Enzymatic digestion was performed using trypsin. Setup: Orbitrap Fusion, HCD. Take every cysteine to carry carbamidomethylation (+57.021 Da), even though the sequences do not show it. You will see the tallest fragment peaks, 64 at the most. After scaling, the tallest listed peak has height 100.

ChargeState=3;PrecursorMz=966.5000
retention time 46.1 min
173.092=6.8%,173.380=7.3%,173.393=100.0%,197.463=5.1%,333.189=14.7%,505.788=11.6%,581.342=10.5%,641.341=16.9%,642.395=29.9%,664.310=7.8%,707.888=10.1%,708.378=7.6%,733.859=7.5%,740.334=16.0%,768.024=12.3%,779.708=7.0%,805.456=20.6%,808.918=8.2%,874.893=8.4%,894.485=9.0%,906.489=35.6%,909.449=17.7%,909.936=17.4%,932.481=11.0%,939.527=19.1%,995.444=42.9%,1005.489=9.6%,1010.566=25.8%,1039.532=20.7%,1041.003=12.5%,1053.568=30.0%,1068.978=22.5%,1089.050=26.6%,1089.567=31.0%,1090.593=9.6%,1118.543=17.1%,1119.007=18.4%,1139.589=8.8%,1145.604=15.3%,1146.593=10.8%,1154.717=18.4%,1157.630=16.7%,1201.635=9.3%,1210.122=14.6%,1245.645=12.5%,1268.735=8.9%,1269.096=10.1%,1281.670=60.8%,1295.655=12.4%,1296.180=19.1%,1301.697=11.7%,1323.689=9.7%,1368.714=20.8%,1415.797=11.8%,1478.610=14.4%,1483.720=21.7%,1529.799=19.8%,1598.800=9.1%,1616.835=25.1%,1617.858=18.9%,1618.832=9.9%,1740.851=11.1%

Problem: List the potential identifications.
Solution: DRLPVGSTIAFSGLDSPMFTYPLVGTR (0.99)

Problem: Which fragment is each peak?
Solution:
ion	m/z
y11	1281.670
y9	1053.568
y6	642.395
b10	1010.566
b16	1616.835
y13	1483.720
y12	1368.714
y7	805.456
b15	1529.799
b9	939.527
y11^2	641.341
b11	1157.630
y3	333.189
b13	1301.697
b10^2	505.788
y16	1740.851
b5	581.342
b14^2	707.888
b16-18	1598.800
b16^2	808.918
b7-17	708.378
y13-17^2	733.859

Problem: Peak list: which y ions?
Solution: y3, y6, y7, y9, y11, y12, y13 and y16.

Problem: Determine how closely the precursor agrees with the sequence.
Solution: Expected m/z 966.5004; deviation -0.4 ppm.

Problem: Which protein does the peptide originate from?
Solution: Glycosyltransferase RgtA/B/C/D-like domain-containing protein (FEAC_29130, A0A0D8FQC8), residues 554 to 580.

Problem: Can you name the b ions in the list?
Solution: b5, b9, b10, b11, b13, b14, b15 and b16.